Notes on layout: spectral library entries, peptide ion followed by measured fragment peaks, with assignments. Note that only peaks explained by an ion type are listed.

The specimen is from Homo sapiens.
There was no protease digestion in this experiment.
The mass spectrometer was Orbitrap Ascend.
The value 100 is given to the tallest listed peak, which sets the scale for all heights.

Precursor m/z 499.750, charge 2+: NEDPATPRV
216.0981 9 a2
226.0825 11 b2-H2O
227.0666 6 b2-NH3
244.0930 14 b2
341.1088 1 b3-H2O
342.0936 2 b3-NH3
354.2148 1 y3-NH3
359.1203 7 b3
371.2405 9 y3
378.2064 2 y7^2
472.2881 6 y4
543.3265 6 y5
622.3674 5 y6-H2O
623.3562 1 y6-NH3
640.3782 100 y6
737.3948 1 y7-H2O
755.4062 23 y7
Posterior probability: 99%

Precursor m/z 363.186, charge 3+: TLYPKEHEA
110.0714 9 immonium H
136.0758 60 immonium Y
187.1441 40 a2
201.0870 13 y2-H2O
215.1391 5 b2
226.1553 3 internal PK
239.1146 3 internal EH-CO
249.0986 6 internal EH-H2O
249.1601 21 internal LY-CO
267.1093 7 internal EH
277.1554 4 internal LY
346.6717 5 y6-H2O^2
356.1568 10 y3
437.2092 10 y7^2
467.1893 5 y4-H2O
485.1995 9 y4
492.2568 9 internal PKEH
524.2473 4 internal KEHE
613.2943 6 y5
621.2994 10 internal PKEHE
710.3461 100 y6
Posterior probability: 99%

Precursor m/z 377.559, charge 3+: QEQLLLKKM
150.0585 13 y1
240.0977 33 b2-H2O
241.0825 24 b2-NH3
260.1703 13 y4^2
278.1536 100 y2
316.7118 25 y5^2
368.1571 60 b3-H2O
369.1396 56 b3-NH3
386.1665 12 b3
406.2490 58 y3
428.7715 30 y7-NH3^2
481.2405 51 b4-H2O
519.3325 63 y4
594.3275 13 b5-H2O
632.4178 22 y5
Posterior probability: 99%

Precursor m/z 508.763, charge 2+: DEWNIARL
132.1022 6 y1
159.0918 60 immonium W
217.0821 39 a2
245.0775 15 b2
288.2037 8 y2
301.1284 10 internal WN
359.2401 40 y3
378.2136 16 y6-NH3^2
386.7285 7 y6^2
472.3245 31 y4
569.3420 6 y5-NH3
586.3674 94 y5
772.4473 100 y6
Posterior probability: 99%